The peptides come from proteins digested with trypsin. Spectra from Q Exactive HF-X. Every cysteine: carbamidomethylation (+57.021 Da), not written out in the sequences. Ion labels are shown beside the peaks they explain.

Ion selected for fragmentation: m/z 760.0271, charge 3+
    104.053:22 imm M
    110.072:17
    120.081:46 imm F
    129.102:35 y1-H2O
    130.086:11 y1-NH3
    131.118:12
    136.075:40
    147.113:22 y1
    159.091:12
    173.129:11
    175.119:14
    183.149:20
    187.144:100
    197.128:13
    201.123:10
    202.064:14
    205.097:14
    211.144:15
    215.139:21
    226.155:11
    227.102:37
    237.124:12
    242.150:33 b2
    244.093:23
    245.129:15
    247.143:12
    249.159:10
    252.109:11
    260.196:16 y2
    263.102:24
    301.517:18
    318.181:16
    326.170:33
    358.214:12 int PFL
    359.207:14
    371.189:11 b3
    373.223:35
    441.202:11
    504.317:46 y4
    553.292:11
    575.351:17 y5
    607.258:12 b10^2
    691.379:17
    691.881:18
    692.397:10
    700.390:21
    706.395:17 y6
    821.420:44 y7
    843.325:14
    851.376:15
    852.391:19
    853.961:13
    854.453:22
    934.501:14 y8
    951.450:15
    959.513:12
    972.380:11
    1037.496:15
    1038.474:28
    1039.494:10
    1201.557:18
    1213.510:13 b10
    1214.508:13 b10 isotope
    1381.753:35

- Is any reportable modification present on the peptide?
  No, none.

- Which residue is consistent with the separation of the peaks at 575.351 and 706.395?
  The spacing comes out at 131.044. That corresponds to methionine (M), residue mass 131.040.

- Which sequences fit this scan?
  LQEPKEEEDDMLDMAPFLK [99%]